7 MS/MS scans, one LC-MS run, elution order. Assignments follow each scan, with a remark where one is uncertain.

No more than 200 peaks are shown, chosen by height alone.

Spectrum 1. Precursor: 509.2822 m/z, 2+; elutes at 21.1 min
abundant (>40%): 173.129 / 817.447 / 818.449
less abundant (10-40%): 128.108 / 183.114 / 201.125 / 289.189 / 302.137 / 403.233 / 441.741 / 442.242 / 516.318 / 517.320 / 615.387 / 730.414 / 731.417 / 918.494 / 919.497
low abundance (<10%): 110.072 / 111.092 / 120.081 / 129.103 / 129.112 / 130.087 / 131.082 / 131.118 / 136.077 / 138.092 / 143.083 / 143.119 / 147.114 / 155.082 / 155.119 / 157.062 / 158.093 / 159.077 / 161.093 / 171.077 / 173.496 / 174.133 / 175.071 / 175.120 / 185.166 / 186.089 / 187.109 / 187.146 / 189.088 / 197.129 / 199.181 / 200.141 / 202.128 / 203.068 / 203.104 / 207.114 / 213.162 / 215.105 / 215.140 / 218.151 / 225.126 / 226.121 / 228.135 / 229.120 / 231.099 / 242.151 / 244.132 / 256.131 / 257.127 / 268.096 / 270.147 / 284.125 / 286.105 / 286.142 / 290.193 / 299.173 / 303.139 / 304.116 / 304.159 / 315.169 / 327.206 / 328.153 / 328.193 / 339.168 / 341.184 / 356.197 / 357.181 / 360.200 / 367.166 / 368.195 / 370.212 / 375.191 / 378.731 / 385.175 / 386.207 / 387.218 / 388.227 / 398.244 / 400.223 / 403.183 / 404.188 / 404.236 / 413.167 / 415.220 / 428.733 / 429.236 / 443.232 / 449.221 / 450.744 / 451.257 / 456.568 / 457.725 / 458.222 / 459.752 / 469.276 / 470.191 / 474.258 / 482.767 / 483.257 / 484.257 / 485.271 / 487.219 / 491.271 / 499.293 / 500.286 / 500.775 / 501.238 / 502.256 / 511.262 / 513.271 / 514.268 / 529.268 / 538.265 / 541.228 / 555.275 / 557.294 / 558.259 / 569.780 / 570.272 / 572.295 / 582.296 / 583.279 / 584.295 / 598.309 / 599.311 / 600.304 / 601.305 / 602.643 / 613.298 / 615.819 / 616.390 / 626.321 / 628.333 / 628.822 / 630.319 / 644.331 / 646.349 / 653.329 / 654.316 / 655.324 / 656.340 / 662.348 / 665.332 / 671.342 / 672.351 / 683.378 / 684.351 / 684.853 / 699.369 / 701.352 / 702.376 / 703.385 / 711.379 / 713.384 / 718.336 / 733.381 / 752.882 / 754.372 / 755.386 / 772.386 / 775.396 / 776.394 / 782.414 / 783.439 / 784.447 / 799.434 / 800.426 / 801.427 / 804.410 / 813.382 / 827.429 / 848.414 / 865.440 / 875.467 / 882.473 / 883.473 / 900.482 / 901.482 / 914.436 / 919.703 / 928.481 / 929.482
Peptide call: VTSDVINAAK
Confidence: confident
Annotation:
mz,ion
129.103,y1-H2O
130.087,y1-NH3
143.083,internal-AA
147.114,y1
158.093,internal-NA-CO
161.093,internal-TS-CO
171.077,internal-TS-H2O
173.129,a2
174.133,a2 iso1
175.071,internal-SD-CO
183.114,b2-H2O
185.166,internal-VI-CO
186.089,internal-NA
187.109,internal-DV-CO
189.088,internal-TS
200.141,y2-H2O
201.125,b2
202.128,b2 iso1
203.068,internal-SD
213.162,internal-VI
215.105,internal-DV
218.151,y2
228.135,internal-IN
257.127,internal-NAA
270.147,b3-H2O
284.125,internal-SDV-H2O
286.105,internal-TSD-H2O
289.189,y3
290.193,y3 iso1
299.173,internal-INA
302.137,internal-SDV
303.139,internal-SDV iso1
304.116,internal-TSD
327.206,internal-VIN
370.212,internal-INAA
375.191,a4
385.175,b4-H2O
386.207,y4-NH3
398.244,internal-VINA
400.223,y8-H2O++
403.183,b4
403.233,y4
404.188,b4 iso1
404.236,y4 iso1
415.220,internal-SDVI
450.744,y9-H2O++
459.752,y9++
474.258,a5
499.293,y5-NH3
500.286,prec-H2O++
500.775,prec-NH3++
502.256,b5
516.318,y5
517.320,y5 iso1
615.387,y6
616.390,y6 iso1
711.379,b7-H2O
713.384,y7-NH3
730.414,y7
731.417,y7 iso1
782.414,b8-H2O
799.434,y8-H2O
800.426,b8
801.427,b8 iso1
817.447,y8
818.449,y8 iso1
900.482,y9-H2O
901.482,y9-H2O iso1
918.494,y9
919.497,y9 iso1

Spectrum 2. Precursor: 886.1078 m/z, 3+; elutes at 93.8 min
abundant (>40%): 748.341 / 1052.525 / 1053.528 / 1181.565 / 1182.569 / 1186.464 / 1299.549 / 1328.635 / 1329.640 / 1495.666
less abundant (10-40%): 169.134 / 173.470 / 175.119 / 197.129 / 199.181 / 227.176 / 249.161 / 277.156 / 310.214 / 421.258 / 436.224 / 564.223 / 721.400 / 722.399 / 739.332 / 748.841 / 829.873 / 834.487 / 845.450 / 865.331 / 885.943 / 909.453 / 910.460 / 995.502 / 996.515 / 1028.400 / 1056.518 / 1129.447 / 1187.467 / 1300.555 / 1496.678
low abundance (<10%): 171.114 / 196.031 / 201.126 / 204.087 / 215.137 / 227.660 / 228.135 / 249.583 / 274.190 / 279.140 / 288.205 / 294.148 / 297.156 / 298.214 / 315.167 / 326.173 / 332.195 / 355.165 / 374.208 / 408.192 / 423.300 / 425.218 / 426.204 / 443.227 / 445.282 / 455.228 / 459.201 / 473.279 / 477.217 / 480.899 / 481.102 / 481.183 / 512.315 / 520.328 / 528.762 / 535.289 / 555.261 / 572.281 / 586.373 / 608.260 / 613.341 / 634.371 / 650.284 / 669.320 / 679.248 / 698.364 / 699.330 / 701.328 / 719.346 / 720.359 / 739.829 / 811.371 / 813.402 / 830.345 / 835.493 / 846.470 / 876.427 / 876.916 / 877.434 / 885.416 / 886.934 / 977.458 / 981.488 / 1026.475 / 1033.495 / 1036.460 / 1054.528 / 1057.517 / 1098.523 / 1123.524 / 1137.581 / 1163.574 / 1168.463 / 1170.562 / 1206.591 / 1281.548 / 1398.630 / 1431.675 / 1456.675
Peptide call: LIAVDISPVESTSSSNFPNYVAAM(ox)K
Confidence: fairly confident
Annotation:
mz,ion
199.181,a2
227.176,b2
294.148,y2
298.214,b3
436.224,y4
455.228,y8++
512.315,b5
528.762,y9++
535.289,y5
698.364,y6
845.450,y8-CH4SO
909.453,y8
910.460,y8 iso1
1056.518,y9
1057.517,y9 iso1
1170.562,y10
1206.591,y23-H2O++
1431.675,y13
Probable second peptide in the scan: IYPVLGTYWDNC(cm)NR, 2+, precursor 886.41. Ions: y1 175.119, b2 277.156, b3 374.208, b4 473.279, y4 564.223, y5 679.248, y6 865.331, y8 1129.447, y9 1186.464, y10 1299.549, y12 1495.666

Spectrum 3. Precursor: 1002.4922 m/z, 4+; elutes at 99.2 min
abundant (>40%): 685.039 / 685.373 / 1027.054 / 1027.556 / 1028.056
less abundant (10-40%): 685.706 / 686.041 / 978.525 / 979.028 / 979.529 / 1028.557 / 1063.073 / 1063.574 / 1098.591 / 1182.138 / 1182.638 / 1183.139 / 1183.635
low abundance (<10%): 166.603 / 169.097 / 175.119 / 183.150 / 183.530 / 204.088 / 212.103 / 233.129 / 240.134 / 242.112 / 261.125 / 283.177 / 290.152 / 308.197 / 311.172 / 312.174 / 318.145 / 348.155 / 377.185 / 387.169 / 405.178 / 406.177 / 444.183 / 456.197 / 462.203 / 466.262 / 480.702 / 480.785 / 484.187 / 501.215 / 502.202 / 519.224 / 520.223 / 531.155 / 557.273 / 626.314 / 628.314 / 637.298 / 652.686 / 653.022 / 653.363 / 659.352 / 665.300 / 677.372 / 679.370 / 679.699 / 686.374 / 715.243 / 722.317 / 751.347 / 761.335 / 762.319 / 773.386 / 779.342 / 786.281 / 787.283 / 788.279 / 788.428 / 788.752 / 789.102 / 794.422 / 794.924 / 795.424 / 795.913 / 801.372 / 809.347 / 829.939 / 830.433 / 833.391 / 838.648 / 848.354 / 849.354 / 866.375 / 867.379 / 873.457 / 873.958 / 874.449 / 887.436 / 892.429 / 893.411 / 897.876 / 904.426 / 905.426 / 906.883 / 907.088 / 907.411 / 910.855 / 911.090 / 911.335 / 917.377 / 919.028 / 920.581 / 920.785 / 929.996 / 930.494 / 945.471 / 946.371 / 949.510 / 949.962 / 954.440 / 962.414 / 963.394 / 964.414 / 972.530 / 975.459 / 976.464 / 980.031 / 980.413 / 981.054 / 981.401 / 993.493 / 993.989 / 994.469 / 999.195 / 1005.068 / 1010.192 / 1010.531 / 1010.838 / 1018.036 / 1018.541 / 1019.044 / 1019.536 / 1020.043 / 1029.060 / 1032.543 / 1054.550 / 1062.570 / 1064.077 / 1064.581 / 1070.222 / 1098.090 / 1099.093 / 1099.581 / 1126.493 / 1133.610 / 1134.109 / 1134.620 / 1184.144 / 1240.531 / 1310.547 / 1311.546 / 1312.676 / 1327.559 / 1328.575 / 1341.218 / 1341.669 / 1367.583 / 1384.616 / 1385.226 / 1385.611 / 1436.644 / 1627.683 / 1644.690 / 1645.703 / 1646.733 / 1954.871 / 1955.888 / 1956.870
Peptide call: GPYSNPYSNPYSGPYPAAAPPLSAPNYPTISRPLIC(cm)R
Confidence: confident
Annotation:
mz,ion
169.097,internal-PA
175.119,y1
212.103,internal-NP
233.129,internal-PY-CO
240.134,internal-PAA
242.112,internal-SGP
261.125,internal-PY
290.152,a3
308.197,internal-PPL
311.172,internal-PAAA
312.174,internal-PAAA iso1
318.145,b3
348.155,internal-PYS
377.185,a4
387.169,b4-H2O
405.178,b4
462.203,internal-PYSN
501.215,b5-H2O
519.224,b5
520.223,b5 iso1
652.686,y17+++
653.022,y17+++ iso1
659.352,y5
665.300,internal-PYSGPY
685.039,y18+++
685.373,y18+++ iso1
685.706,y18+++ iso2
686.041,y18+++ iso3
722.317,internal-PYSNPY
751.347,a7
761.335,b7-H2O
762.319,b7-NH3
779.342,b7
788.428,y22+++
794.422,y13++
794.924,y13++ iso1
795.424,y13++ iso2
829.939,y14++
848.354,b8-H2O
849.354,b8-NH3
866.375,b8
867.379,b8 iso1
873.457,y15++
873.958,y15++ iso1
929.996,y16++
930.494,y16++ iso1
962.414,b9-H2O
963.394,b9-NH3
978.525,y17++
979.028,y17++ iso1
979.529,y17++ iso2
980.031,y17++ iso3
980.413,b9
1018.036,y18-H2O++
1018.541,y18-NH3++
1019.044,y18-NH3++ iso1
1027.054,y18++
1027.556,y18++ iso1
1028.056,y18++ iso2
1028.557,y18++ iso3
1062.570,y19++
1063.073,y19++ iso1
1063.574,y19++ iso2
1064.077,y19++ iso3
1098.090,y20++
1098.591,y20++ iso1
1099.093,y20++ iso2
1133.610,y21++
1134.109,y21++ iso1
1134.620,y21++ iso2
1182.138,y22++
1182.638,y22++ iso1
1183.139,y22++ iso2
1183.635,y22++ iso3
1240.531,b11
1310.547,b12-NH3
1311.546,b12-NH3 iso1
1327.559,b12
1627.683,b15-NH3
1644.690,b15
1645.703,b15 iso1
1954.871,b19
1955.888,b19 iso1

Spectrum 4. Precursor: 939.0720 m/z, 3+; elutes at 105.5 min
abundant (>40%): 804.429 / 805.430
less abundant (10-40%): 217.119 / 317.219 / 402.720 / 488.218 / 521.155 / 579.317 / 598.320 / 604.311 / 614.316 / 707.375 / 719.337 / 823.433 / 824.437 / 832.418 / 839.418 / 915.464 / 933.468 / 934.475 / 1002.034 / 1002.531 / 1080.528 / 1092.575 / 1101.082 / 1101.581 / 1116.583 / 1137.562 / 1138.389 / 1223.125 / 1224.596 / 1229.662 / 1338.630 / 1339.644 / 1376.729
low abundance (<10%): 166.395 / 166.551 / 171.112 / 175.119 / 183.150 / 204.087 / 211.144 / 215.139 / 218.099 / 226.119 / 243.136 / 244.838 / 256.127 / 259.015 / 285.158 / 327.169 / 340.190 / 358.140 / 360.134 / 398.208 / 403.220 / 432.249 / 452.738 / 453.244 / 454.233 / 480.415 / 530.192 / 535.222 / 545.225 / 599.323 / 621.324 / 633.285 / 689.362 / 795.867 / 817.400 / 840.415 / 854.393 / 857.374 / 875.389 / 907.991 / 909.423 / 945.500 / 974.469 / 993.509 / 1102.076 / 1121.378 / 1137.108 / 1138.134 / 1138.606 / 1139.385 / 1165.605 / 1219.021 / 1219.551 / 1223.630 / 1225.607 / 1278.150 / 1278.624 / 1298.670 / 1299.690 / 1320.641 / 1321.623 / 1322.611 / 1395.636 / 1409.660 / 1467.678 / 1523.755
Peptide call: NMNC(cm)IEM(ox)GGNPLENSGFEPGAFDGLK
Confidence: confident
Annotation:
mz,ion
218.099,a2
226.119,internal-PGA
317.219,y3
340.190,internal-PLE
360.134,b3
402.720,y8++
403.220,y8++ iso1
432.249,y4
454.233,internal-NPLE
488.218,internal-PGAFD
521.155,b4
579.317,y5
689.362,y7-H2O
707.375,y7
804.429,y8
805.430,y8 iso1
839.418,y16++
915.464,y9-H2O
933.468,y9
934.475,y9 iso1
1080.528,y10
1121.378,b10-NH3
1137.562,y11
1138.389,b10
1139.385,b10 iso1
1219.551,y23-H2O++
1224.596,y12
1225.607,y12 iso1
1320.641,y13-H2O
1321.623,y13-NH3
1338.630,y13
1339.644,y13 iso1
1467.678,y14

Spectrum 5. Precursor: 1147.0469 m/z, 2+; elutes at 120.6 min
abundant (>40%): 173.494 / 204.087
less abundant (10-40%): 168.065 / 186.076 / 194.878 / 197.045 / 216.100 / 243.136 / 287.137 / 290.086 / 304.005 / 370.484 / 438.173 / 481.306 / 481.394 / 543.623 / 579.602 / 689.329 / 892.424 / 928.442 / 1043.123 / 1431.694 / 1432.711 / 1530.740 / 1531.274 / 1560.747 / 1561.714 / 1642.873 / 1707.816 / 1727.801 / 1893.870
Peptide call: SQALDAFESSDYTAAITFLDK
Confidence: fairly confident
Annotation:
mz,ion
216.100,b2
287.137,b3
1431.694,y13
1560.747,y14
1707.816,y15
1893.870,y17

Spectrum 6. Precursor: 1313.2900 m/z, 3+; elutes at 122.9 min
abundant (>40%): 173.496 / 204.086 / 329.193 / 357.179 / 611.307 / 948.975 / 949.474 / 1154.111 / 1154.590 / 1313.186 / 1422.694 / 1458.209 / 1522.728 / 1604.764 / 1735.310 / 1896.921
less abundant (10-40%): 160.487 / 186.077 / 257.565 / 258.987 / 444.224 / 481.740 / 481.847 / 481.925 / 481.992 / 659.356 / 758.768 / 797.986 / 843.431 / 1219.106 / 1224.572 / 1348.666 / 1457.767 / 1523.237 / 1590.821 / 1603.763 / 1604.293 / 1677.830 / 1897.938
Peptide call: LNEIDFYEAFMEEPVTIPDKPNSEEEIVHFVEK
Confidence: tentative
Annotation:
mz,ion
357.179,b3
659.356,y5
948.975,y16++
949.474,y16++ iso1
1154.111,y20++
1224.572,b10-H2O
1348.666,y23++
1603.763,y27++
1896.921,y16
1897.938,y16 iso1

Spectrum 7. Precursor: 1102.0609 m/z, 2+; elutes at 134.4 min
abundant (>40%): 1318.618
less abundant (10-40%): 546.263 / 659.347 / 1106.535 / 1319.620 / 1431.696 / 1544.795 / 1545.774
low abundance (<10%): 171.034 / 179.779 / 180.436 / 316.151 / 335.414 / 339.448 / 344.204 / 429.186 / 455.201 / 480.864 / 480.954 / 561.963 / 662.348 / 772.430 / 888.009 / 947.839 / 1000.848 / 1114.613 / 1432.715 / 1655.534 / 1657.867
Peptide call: DLSMVILLPDSIEDESTGLR
Confidence: fairly confident
Annotation:
mz,ion
316.151,b3
344.204,internal-MVI
429.186,b4-H2O
546.263,b5
659.347,b6
662.348,y6
772.430,b7
1106.535,y10
1318.618,y12
1319.620,y12 iso1
1431.696,y13
1544.795,y14
1657.867,y15

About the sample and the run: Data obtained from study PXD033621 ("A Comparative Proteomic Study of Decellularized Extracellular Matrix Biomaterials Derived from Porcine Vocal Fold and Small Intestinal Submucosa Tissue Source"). Sample origin: Sus scrofa. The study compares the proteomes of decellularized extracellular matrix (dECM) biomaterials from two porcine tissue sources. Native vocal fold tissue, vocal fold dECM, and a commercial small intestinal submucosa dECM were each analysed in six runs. The sample: material: vocal fold; treatment: decellularized. The enzyme used for digestion was trypsin. Data acquired on Orbitrap Fusion.